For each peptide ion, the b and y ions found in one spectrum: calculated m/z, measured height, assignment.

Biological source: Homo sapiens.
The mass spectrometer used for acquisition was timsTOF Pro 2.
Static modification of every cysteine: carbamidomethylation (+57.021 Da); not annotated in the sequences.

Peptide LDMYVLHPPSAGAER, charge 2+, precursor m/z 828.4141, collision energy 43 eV
360.159 50 b3+
622.291 50 b5+
735.375 100 b6+
784.395 51 y8+
872.433 45 b7+
921.454 62 y9+
969.486 37 b8+
1034.538 88 y10+
1133.606 45 y11+
1224.608 23 b11+

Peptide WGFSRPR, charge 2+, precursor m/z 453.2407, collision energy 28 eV
391.176 100 b3+
515.305 45 y4+
662.373 25 y5+
719.395 54 y6+
731.362 42 b6+

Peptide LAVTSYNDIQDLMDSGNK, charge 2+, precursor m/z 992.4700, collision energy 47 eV
284.197 83 b3+
385.245 63 b4+
405.209 69 y4+
472.277 48 b5+
520.236 49 y5+
651.277 73 y6+
749.383 46 b7+
764.361 60 y7+
864.410 53 b8+
879.388 43 y8+
977.494 70 b9+
1007.446 100 y9+
1105.552 65 b10+
1120.530 25 y10+
1220.579 53 b11+
1235.557 54 y11+
1333.663 8 b12+
1349.600 21 y12+
1512.663 61 y13+
1599.696 17 y14+

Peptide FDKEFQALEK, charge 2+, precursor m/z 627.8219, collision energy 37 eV
276.155 45 y2+
391.198 55 b3+
460.277 27 y4+
588.335 11 y5+
667.309 45 b5+
735.404 28 y6+
795.367 38 b6+
864.446 100 y7+
866.404 34 b7+
979.488 6 b8+
992.541 45 y8+
1107.568 30 y9+
1108.531 44 b9+

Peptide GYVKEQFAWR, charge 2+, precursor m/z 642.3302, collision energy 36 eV
320.160 28 b3+
361.198 44 y2+
432.235 25 y3+
448.255 25 b4+
577.298 32 b5+
579.304 78 y4+
705.357 38 b6+
707.362 30 y5+
836.405 100 y6+
852.425 27 b7+
923.462 17 b8+
964.500 33 y7+
1063.568 33 y8+
1109.542 36 b9+

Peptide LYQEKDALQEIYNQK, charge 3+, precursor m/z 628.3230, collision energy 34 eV
277.155 56 b2+
389.214 54 y3+
405.213 62 b3+
424.711 67 b7++
461.735 95 y7++
518.277 49 y8++
552.278 100 y4+
609.804 78 b10++
662.351 61 b5+
665.362 97 y5+
666.346 36 b11++
675.357 86 y11++
739.878 52 y12++
777.378 55 b6+
794.404 62 y6+
803.907 42 y13++
804.899 81 b13++
848.415 38 b7+
868.928 60 b14++
885.439 58 y14++
922.463 61 y7+
961.499 35 b8+
1035.547 79 y8+
1106.584 33 y9+
1218.600 20 b10+
1221.611 40 y10+

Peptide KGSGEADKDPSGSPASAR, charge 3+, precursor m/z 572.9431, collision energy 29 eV
415.212 87 y9++
444.707 63 b9++
472.725 63 y10++
493.233 73 b10++
501.278 100 y5+
530.257 52 b6+
588.310 43 y6+
608.776 98 b13++
645.284 47 b7+
645.331 64 y7+
732.363 9 y8+
773.379 66 b8+
794.864 66 y17++
829.416 52 y9+
888.406 46 b9+
944.443 54 y10+
1216.544 68 b13+

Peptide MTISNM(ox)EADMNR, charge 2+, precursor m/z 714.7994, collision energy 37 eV
233.095 52 b2+
346.180 57 b3+
420.202 52 y3+
433.212 63 b4+
535.229 100 y4+
547.254 46 b5+
606.266 75 y5+
735.309 89 y6+
882.344 85 y7+
996.387 59 y8+
1009.396 16 b9+
1083.419 53 y9+
1196.503 29 y10+
1297.551 33 y11+

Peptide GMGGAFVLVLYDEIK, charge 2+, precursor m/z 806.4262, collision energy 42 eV
504.266 25 y4+
521.218 46 b6+
620.286 8 b7+
667.330 65 y5+
733.370 59 b8+
780.414 29 y6+
879.482 100 y7+
992.566 8 y8+
1091.635 23 y9+
1238.703 31 y10+
1309.740 28 y11+
1423.783 20 y13+